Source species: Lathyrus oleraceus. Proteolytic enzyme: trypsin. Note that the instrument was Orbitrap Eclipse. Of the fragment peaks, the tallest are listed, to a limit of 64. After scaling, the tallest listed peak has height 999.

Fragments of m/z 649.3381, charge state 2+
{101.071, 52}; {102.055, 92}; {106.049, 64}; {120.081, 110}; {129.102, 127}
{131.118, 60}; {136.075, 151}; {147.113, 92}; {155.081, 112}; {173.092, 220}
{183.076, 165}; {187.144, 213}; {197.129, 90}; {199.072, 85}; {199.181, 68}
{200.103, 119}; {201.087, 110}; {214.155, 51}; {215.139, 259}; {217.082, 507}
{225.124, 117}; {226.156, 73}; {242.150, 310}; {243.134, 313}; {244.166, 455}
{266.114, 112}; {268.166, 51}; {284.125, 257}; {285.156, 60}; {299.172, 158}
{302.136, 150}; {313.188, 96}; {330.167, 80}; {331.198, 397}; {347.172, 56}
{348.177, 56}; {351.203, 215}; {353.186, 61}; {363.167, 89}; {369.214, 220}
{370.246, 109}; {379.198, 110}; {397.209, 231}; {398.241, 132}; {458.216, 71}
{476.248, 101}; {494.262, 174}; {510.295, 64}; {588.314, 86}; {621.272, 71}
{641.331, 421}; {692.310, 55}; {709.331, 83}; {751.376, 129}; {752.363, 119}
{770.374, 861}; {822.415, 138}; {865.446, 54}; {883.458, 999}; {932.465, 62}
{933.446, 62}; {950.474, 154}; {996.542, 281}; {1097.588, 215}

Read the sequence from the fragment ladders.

Precursor (2+) at m/z 649.3381: neutral mass 1296.662 Da.

Start at 19.018 (water plus a proton) and follow the y series from the C-terminus:
y1 147.113: +128.095 = K
y2 244.166: +97.053 = P
y3 331.198: +87.032 = S
y4 494.262: +163.064 = Y
y5 641.331: +147.069 = F
y6 770.374: +129.043 = E
y7 883.458: +113.084 = L/I
y8 996.542: +113.084 = L/I
y9 1097.588: +101.046 = T
Mass difference, last y ion to MH+: 200.08 = a gap, perhaps A + E

Beginning at a proton (1.007), read the b ions from the N-terminus:
b2 201.087: +200.080 = a gap, perhaps A + E
b3 302.136: +101.049 = T

Result: [gap 200.080]TLLEFYSPK, incomplete where a mass is shown. Each L may be isoleucine.

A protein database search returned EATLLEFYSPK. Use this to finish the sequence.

EA weighs 200.080, for the gap of 200.080.
The whole peptide comes to 1296.660 Da, against 1296.662 measured.

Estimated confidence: almost certain
Marked peaks: 102.06 is a_1, 120.08 is imm(F), 129.10 is y_1-H2O, 136.08 is imm(Y), 147.11 is y_1, 173.09 is a_2, 183.08 is b_2-H2O, 187.14 is int. TL-CO, 197.13 is int. TL-H2O, 201.09 is b_2, 215.14 is int. TL, 225.12 is int. LE-H2O, 226.16 is y_2-H2O, 243.13 is int. LE, 244.17 is y_2, 284.13 is b_3-H2O, 302.14 is b_3, 313.19 is y_3-H2O, 331.20 is y_3, 397.21 is b_4-H2O, 476.25 is y_4-H2O, 494.26 is y_4, 510.30 is b_5-H2O, 641.33 is y_5, 752.36 is y_6-H2O, 770.37 is y_6, 865.45 is y_7-H2O, 883.46 is y_7, 996.54 is y_8, 1097.59 is y_9